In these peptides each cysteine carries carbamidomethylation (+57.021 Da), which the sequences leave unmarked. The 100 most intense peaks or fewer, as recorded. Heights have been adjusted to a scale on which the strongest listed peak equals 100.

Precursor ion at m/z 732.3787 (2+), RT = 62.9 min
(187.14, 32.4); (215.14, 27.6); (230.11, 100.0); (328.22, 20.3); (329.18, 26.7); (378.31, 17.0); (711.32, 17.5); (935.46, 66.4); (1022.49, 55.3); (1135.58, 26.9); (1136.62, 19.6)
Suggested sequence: TQVLSPASTADFAR
Estimated confidence: 0.90
Mods: none
Calculated monoisotopic mass: 1462.7416 Da
Mass error: +0.8 ppm
Explained intensity: 67%
Bonds covered: 4 of 13
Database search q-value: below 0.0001
Neutral mass: 1462.743 Da
Residues the ladder does not order: T1-Q2, P6-R14
Peak assignments:
b2: 230.11
b3: 329.18
y9: 935.46
y10: 1022.49
y11: 1135.58

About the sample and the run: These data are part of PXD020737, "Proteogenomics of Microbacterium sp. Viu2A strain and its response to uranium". This sample is of Microbacterium sp. origin. Experimental condition: strain: Viu2A. Proteins were subjected to digestion with trypsin. The spectra were recorded on Q Exactive HF.